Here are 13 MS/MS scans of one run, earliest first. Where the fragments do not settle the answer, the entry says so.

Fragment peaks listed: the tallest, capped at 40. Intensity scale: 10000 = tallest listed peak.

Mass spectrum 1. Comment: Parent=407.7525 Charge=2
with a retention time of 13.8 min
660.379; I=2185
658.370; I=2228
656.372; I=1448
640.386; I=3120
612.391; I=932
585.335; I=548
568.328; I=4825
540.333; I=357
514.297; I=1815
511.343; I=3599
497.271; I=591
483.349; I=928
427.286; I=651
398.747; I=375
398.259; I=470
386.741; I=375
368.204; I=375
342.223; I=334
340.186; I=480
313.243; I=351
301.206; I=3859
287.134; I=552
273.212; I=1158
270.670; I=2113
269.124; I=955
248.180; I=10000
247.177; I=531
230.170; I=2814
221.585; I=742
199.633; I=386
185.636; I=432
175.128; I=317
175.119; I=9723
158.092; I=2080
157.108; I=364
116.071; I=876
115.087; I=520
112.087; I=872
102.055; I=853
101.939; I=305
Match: no peptide assigned

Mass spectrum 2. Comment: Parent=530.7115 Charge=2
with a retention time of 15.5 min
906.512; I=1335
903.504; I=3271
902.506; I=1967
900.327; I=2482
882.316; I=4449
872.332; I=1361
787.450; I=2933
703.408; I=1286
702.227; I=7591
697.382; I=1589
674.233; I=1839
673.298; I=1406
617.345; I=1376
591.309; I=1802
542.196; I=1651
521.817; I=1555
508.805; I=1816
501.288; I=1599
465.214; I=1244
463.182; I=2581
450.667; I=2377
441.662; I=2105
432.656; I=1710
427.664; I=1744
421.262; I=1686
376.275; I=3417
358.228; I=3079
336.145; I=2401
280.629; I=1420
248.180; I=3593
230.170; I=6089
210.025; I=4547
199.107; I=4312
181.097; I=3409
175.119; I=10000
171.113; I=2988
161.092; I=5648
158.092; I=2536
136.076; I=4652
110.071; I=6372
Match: not identified

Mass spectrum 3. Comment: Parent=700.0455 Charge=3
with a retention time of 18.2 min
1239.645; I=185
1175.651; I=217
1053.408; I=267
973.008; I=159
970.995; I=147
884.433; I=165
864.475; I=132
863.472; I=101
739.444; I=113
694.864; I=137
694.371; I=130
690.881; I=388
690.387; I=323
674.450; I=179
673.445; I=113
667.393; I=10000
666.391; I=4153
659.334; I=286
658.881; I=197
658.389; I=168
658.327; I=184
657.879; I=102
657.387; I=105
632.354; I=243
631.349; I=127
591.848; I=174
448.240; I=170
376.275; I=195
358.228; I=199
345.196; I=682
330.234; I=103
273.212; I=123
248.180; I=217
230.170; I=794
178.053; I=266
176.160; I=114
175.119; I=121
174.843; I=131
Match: (tmt)-SFEAHDK(tmt)DGNYK(tmt), probability 90%
Formula: C85[13C]12H147N20[15N]3O28
Fragment assignments: cleaved tag at 230.17, y(1)+ at 376.28, y(6)++ at 591.85, p-NH3+++ at 694.37, b(8)++ at 694.86

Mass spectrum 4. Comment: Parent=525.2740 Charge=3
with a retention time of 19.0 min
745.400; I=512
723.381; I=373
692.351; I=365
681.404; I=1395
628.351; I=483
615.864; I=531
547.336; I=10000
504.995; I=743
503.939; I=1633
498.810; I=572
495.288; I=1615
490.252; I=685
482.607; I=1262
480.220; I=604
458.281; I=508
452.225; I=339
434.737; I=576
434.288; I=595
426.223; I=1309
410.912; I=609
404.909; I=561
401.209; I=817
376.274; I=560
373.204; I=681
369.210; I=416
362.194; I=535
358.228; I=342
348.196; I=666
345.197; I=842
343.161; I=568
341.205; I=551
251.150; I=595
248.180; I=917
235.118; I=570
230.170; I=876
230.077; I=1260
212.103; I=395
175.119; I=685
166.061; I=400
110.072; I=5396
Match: (tmt)-IDM(ox)SHPNIVM(ox)R, probability 90%
Formula: C63[13C]4H113N18[15N]O20S2
Fragment assignments: imm. H at 110.07, y(1)+ at 175.12, cleaved tag at 230.17, y(6)-CH4SO++ at 341.21, y(6)++ at 373.20, b(2)+ at 458.28, p-CH4SO+++ at 503.94, b(4)-CH4SO+ at 628.35, y(6)-CH4SO+ at 681.40, b(4)+ at 692.35, y(6)+ at 745.40

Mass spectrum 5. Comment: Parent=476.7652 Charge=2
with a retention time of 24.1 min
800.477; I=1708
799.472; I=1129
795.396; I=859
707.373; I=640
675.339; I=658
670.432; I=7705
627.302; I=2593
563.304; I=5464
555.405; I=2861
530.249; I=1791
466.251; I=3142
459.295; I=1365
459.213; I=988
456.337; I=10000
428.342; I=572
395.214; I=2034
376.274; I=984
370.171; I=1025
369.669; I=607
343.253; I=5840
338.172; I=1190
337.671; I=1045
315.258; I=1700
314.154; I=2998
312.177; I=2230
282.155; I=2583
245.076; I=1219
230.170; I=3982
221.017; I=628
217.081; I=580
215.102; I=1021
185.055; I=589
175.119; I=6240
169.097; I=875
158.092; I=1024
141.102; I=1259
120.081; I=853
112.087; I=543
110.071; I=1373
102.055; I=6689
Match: (tmt)-FAMAGAR, probability 55%
Fragment assignments: imm. R-NH3 at 112.09, imm. F at 120.08, y(1)-NH3+ at 158.09, y(1)+ at 175.12, cleaved tag at 230.17, b(5)+ at 707.37
Likely also present: (tmt)-ILVDEPAM(ox)HR/3 at m/z 475.93, with y(2)+ at 312.18, b(2)+ at 456.34, y(3)+ at 459.21, y(4)+ at 530.25, b(3)+ at 555.41, y(5)+ at 627.30, b(4)+ at 670.43, b(5)+ at 799.47

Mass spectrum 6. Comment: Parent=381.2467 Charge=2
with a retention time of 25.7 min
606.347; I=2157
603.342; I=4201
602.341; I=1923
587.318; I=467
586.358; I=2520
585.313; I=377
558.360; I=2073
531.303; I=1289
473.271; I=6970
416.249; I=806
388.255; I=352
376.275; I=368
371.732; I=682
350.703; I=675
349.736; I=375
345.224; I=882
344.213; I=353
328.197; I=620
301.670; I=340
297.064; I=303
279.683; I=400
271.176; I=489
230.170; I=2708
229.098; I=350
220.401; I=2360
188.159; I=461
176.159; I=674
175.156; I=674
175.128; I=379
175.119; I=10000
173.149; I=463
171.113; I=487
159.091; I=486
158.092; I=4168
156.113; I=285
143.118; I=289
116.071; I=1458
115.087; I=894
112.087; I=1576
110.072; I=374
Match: no reliable match

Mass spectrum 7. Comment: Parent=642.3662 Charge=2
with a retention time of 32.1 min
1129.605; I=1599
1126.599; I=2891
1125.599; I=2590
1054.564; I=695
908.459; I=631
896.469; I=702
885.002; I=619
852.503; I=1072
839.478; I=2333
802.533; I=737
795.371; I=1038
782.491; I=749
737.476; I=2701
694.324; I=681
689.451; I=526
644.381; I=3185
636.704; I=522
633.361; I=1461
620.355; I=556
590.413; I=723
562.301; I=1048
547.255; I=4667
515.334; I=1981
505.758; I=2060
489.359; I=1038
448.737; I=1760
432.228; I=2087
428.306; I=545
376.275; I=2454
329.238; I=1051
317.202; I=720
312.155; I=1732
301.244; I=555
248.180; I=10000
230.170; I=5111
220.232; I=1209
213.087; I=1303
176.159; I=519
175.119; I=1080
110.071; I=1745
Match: (tmt)-SDDFTLK(tmt), probability 99%
Formula: C52[13C]8H96N10[15N]2O18
Fragment assignments: cleaved tag at 230.17, b(1)+ at 317.20, y(1)+ at 376.28, b(2)+ at 432.23, y(2)+ at 489.36, b(3)+ at 547.26, p-H2O++ at 633.36, b(4)+ at 694.32, y(4)+ at 737.48, b(5)+ at 795.37, y(5)+ at 852.50, b(6)+ at 908.46

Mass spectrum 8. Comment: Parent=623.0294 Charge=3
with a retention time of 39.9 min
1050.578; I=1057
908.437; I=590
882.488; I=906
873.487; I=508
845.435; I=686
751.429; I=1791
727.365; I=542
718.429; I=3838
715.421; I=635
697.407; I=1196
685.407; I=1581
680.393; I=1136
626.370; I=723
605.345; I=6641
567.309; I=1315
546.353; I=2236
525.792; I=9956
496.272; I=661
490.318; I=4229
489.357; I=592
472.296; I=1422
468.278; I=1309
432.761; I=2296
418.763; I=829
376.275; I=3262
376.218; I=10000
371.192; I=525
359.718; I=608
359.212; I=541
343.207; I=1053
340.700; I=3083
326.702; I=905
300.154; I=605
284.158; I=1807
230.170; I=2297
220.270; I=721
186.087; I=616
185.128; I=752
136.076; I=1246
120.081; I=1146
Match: not identified

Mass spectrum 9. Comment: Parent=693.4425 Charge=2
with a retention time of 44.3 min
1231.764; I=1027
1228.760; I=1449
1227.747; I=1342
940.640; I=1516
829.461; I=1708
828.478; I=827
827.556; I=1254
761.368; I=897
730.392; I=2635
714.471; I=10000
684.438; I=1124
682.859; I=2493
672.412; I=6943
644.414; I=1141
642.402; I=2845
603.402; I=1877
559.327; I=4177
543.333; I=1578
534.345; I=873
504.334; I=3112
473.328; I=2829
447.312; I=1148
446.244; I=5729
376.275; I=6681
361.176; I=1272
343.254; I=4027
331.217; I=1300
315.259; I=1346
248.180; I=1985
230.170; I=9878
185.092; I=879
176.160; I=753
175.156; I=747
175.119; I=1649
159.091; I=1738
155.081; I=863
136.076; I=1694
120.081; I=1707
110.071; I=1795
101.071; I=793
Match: (tmt)-TDLLPLGAK(tmt), probability 99%
Formula: C58[13C]8H114N12[15N]2O17
Fragment assignments: cleaved tag at 230.17, b(1)+ at 331.22, y(1)+ at 376.28, b(2)+ at 446.24, y(2)+ at 447.31, y(3)+ at 504.33, b(3)+ at 559.33, a(4)+ at 644.41, b(4)+ at 672.41, p-H2O++ at 684.44, y(5)+ at 714.47, y(6)+ at 827.56, y(7)+ at 940.64

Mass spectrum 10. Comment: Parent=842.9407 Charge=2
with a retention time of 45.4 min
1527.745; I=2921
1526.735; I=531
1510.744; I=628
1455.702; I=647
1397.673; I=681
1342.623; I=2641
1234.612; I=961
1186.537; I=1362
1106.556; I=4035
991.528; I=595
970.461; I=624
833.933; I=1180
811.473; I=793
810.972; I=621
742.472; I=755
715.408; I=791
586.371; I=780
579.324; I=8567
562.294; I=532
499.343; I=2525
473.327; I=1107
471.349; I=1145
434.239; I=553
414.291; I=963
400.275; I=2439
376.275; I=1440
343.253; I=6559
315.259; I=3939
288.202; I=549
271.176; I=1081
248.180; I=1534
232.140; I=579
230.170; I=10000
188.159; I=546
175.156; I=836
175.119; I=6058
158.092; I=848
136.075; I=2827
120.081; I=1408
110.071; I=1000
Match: (tmt)-IGVSEEFDQYLR, probability 99%
Formula: C73[13C]4H118N17[15N]O24
Fragment assignments: imm. F at 120.08, imm. Y at 136.08, y(1)-NH3+ at 158.09, y(1)+ at 175.12, cleaved tag at 230.17, y(2)-NH3+ at 271.18, y(2)+ at 288.20, a(1)+ at 315.26, b(1)+ at 343.25, b(2)+ at 400.28, y(3)-NH3+ at 434.24, a(3)+ at 471.35, b(3)+ at 499.34, y(4)-NH3+ at 562.29, y(4)+ at 579.32, b(4)+ at 586.37, p-H2O++ at 833.93, y(7)+ at 970.46, b(7)+ at 991.53, b(8)+ at 1106.56, y(9)+ at 1186.54, b(9)+ at 1234.61, y(11)+ at 1342.62, b(10)+ at 1397.67

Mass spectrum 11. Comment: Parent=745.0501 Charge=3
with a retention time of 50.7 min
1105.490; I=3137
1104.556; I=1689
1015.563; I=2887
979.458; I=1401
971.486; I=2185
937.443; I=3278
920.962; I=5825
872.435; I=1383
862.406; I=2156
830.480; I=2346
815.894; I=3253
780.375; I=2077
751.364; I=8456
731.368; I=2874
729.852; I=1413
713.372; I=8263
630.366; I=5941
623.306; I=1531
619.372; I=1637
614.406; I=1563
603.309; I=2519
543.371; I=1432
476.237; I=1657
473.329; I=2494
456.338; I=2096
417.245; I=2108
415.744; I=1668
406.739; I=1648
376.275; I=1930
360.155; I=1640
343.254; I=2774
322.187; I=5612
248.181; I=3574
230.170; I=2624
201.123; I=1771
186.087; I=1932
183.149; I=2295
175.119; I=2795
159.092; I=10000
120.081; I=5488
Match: (tmt)-TIADLSGQLDQMQADLER, probability 98%
Formula: C90[13C]4H158N25[15N]O34S
Fragment assignments: y(1)+ at 175.12, cleaved tag at 230.17, y(3)+ at 417.25, y(5)+ at 603.31, b(4)+ at 630.37, y(6)+ at 731.37, b(6)+ at 830.48, y(7)+ at 862.41, b(8)+ at 1015.56, y(9)+ at 1105.49

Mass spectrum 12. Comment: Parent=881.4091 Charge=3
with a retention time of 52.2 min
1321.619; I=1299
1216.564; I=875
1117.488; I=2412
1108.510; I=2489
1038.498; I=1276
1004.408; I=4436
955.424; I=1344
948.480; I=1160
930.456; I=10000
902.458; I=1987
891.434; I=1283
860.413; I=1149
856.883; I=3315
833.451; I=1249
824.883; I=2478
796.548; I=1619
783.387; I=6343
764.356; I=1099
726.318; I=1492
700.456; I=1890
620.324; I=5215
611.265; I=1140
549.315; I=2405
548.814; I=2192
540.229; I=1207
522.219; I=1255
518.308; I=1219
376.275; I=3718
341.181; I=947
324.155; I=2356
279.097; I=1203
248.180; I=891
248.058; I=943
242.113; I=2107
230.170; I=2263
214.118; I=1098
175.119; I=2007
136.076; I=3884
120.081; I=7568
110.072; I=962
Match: (tmt)-GFADYFPPESEAFTFM(ox)ENAAR, probability 90%
Formula: C118[13C]4H169N26[15N]O37S
Fragment assignments: imm. F at 120.08, imm. Y at 136.08, y(1)+ at 175.12, cleaved tag at 230.17, internal-DY at 279.10, internal-PPE at 324.16, internal-PPESE at 540.23, internal-PPESEA at 611.27, b(4)+ at 620.32, b(5)+ at 783.39, y(15)-CH4SO++ at 824.88, y(15)++ at 856.88, y(8)-CH4SO+ at 891.43, a(6)+ at 902.46, b(6)+ at 930.46, y(8)+ at 955.42, y(9)-CH4SO+ at 1038.50

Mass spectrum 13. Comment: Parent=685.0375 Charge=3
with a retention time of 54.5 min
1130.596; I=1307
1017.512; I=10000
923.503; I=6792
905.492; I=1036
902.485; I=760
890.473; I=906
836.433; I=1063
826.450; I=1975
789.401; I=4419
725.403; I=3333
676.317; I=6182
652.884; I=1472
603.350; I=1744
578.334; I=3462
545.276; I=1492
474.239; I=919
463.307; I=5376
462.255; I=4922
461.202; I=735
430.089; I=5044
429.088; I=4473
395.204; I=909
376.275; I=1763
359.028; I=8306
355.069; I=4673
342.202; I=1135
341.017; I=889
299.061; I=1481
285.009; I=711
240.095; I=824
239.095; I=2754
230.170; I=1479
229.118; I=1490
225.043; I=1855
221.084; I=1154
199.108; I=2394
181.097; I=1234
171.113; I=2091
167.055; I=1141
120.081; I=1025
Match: (tmt)-EDAMILDIPTFDSK(tmt), probability 99%
Formula: C86[13C]8H151N17[15N]2O29S
Fragment assignments: imm. F at 120.08, internal-PT-CO at 171.11, internal-PT-H2O at 181.10, internal-PT at 199.11, internal-LD at 229.12, cleaved tag at 230.17, internal-ILD at 342.20, y(1)+ at 376.28, internal-PTFD at 461.20, y(6)++ at 462.26, y(2)+ at 463.31, b(2)+ at 474.24, b(3)+ at 545.28, y(3)+ at 578.33, b(4)+ at 676.32, y(4)+ at 725.40, b(5)+ at 789.40, y(5)+ at 826.45, b(6)+ at 902.49, y(6)-H2O+ at 905.49, y(6)+ at 923.50, b(7)+ at 1017.51, b(8)+ at 1130.60

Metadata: Organism: Oceanidesulfovibrio marinus. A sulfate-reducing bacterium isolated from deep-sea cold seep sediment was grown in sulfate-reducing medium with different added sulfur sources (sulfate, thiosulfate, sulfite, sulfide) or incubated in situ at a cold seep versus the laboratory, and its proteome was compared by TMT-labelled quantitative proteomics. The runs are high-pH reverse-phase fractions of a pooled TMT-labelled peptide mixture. Experimental condition: run type: fraction series; strain: CS1; material: cells. Digestion of the proteins employed trypsin. Instrument = Q Exactive Plus; fragmentation = HCD.